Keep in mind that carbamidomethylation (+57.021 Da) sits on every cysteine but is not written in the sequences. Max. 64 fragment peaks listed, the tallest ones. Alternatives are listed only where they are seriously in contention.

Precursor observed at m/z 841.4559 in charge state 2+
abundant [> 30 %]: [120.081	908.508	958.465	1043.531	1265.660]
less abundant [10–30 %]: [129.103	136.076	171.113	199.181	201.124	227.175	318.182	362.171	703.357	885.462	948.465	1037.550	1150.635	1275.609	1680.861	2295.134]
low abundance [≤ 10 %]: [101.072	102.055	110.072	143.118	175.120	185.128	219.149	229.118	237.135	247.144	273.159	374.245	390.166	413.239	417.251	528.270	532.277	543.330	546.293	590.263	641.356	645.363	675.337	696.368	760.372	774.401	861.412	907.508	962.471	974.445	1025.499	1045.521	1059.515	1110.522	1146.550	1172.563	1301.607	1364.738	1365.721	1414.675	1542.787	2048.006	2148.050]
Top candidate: AVFVDLEPAVIDEVR(+10.01) - 99%
Modified residues: a heavy SILAC label on R15
Elemental formula: C70[13C]6H122N14[15N]4O24
Precursor error: +0.6 ppm
Source protein: Tubulin alpha chain (TUB5A, A0A8V1ACK7)
Position in protein: 114-128
Species: Gallus gallus
Neutral mass: 1680.897 Da
Stretches of unproven order: A1-V2, P8-V10, E13-V14
Marked peaks: y1 (185.128), y3 (413.239), y4 (528.270), y5 (641.356), y8 (908.508), y9 (1037.550), y10 (1150.635), y11 (1265.660), y12 (1364.738), b2 (171.113), b3 (318.182), b4 (417.251), b5 (532.277), b6 (645.363), b7 (774.401), a2 (143.118), internal DL-CO (201.124), internal VF-CO (219.149), internal DL (229.118), internal VF (247.144), internal FVD (362.171), immonium E (102.055), immonium F (120.081)

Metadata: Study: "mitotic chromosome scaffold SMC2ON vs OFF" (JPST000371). Derived from Gallus gallus. Recorded for this sample: material: mitotic chromosome scaffold; silac mix: SMC2 on versus SMC2 off. Protease: trypsin. Instrument = LTQ Orbitrap Velos.